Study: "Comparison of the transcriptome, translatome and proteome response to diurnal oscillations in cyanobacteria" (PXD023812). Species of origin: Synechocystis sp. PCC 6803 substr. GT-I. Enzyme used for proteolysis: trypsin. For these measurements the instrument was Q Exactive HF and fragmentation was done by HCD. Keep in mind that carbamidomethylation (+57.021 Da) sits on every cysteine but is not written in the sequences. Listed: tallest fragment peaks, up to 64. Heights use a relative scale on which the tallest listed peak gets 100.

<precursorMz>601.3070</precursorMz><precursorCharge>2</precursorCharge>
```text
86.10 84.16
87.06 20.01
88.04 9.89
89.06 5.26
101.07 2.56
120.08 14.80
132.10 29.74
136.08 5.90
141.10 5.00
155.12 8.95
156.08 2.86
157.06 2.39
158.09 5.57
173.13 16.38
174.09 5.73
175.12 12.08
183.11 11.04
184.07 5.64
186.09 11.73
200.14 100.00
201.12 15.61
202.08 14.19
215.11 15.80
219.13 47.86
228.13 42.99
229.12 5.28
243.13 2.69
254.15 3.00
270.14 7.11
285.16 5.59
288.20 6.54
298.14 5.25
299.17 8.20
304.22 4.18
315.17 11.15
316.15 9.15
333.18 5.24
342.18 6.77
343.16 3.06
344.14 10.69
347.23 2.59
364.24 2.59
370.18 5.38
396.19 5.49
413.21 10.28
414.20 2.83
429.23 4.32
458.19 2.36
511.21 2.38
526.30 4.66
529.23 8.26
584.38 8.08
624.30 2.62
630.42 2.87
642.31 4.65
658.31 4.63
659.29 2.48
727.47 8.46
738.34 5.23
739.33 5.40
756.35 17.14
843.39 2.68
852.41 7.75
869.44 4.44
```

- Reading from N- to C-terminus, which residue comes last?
  Leucine or isoleucine, L/I.

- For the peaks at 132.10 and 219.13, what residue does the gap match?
  The spacing of 87.03 matches serine (S), whose residue mass is 87.03.

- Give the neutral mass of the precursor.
  A neutral mass of 1200.599 Da follows from (m/z − 1.00728) × 2.

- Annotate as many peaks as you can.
  132.10: y1
219.13: y2
333.18: y3
228.13: b2
285.16: b3
413.21: b4
526.30: b5
756.35: b7
869.44: b8
201.12: y2-H2O
315.17: y3-H2O
316.15: y3-NH3
429.23: y4-NH3
658.31: y6-H2O
659.29: y6-NH3
396.19: b4-NH3
624.30: b6-NH3
738.34: b7-H2O
739.33: b7-NH3
852.41: b8-NH3
87.06: a1
200.14: a2
158.09: int(GQ-CO)
174.09: int(NS-CO)
184.07: int(NS-H2O)
186.09: int(GQ)
202.08: int(NS)
229.12: int(LD)
299.17: int(IGQ)
343.16: int(DLN)
344.14: int(LDD)
414.20: int(GQLD)
458.19: int(DDLN)
86.10: imm(L/I)
88.04: imm(D)
101.07: imm(Q)

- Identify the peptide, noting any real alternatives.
  NIGQLDDLNSL
Posterior probability: 99%
Alternative assignments: none

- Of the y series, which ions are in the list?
  y1, y2 and y3.